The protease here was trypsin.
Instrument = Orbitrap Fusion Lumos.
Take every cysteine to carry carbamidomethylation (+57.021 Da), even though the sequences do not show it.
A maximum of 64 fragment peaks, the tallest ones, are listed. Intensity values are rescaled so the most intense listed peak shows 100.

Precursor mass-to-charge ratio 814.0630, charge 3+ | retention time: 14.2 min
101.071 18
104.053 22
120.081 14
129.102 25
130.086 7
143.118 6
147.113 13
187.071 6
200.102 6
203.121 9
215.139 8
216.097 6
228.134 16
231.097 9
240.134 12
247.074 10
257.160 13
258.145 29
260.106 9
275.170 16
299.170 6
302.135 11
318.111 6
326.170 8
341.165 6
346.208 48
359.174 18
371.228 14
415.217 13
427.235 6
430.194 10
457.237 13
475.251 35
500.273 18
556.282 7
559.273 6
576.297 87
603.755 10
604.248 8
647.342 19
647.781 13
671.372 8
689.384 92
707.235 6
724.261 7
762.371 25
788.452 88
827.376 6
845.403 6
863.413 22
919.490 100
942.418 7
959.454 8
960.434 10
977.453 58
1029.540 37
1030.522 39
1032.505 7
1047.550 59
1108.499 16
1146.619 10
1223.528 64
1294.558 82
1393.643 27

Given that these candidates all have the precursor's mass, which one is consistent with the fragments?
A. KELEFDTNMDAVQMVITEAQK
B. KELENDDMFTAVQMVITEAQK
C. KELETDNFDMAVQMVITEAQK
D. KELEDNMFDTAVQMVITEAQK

KELEFDTNMDAVQMVITEAQK, labeled A.

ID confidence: very high, 99%
Interpreted peaks:
147.113  y1
275.170  y2
346.208  y3
475.251  y4
576.297  y5
689.384  y6
788.452  y7
919.490  y8
1047.550  y9
1146.619  y10
258.145  b2
371.228  b3
500.273  b4
647.342  b5
762.371  b6
863.413  b7
977.453  b8
1108.499  b9
1223.528  b10
1294.558  b11
647.781  b11^2
1393.643  b12
129.102  y1-H2O
130.086  y1-NH3
257.160  y2-H2O
457.237  y4-H2O
559.273  y5-NH3
671.372  y6-H2O
1029.540  y9-H2O
1030.522  y9-NH3
240.134  b2-H2O
845.403  b7-H2O
959.454  b8-H2O
960.434  b8-NH3
603.755  b10-NH3^2
187.071  internal-DA
200.102  internal-AQ
215.139  internal-IT
216.097  internal-TN
228.134  internal-VQ
231.097  internal-TE
247.074  internal-MD
260.106  internal-QM
299.170  internal-AVQ
302.135  internal-TEA
318.111  internal-MDA
359.174  internal-VQM
415.217  internal-ITEA
430.194  internal-TEAQ
101.071  imm. Q
104.053  imm. M
120.081  imm. F